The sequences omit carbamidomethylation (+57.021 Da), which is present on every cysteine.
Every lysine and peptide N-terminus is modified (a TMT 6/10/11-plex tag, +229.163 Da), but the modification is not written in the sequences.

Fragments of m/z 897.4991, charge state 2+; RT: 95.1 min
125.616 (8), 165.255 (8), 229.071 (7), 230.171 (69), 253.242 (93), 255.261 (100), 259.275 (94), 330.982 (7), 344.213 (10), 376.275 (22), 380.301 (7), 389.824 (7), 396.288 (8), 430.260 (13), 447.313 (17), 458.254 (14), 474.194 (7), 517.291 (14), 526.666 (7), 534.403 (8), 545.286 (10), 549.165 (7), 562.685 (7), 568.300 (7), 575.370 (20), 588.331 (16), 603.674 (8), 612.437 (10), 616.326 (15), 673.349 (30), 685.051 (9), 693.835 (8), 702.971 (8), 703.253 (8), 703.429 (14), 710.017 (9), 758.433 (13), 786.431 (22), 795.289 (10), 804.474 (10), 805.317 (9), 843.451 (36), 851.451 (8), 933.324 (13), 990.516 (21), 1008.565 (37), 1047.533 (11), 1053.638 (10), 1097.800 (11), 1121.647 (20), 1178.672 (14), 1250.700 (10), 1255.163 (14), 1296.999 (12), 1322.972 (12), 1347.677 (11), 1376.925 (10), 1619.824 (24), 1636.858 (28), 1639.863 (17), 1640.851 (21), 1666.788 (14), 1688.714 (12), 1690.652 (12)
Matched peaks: y_1 376.28; y_2 447.31; y_4 575.37; y_5 703.43; y_6 804.47; y_8 1008.57; y_9 1121.65; y_10 1178.67; b_1 344.21; b_2 458.25; b_3 545.29; b_4 616.33; b_5 673.35; b_6 786.43; b_7 843.45; b_8 990.52; b_12 1347.68; a_2 430.26; a_3 517.29; a_4 588.33; a_6 758.43; intact tag 230.17
What it could be:
#1 NNSAGLGFTQGAAK | near certain
Monoisotopic mass: 1792.9837 Da; Precursor mass error: -0.1 ppm; Explained intensity: 39%; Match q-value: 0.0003; Protein's organism: Mytilus galloprovincialis

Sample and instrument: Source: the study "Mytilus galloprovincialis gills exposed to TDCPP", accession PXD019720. The biological source of the sample is Mytilus galloprovincialis. The sample: run type: fraction series; material: gills; mixed conditions: control, solvent control (acetone) and TDCPP 10 µg/L at 7 and 28 days; extract: high pH reversed-phase peptide fraction; fraction: fraction 6. Digestion of the proteins employed trypsin. The spectra were recorded on LTQ Orbitrap Elite.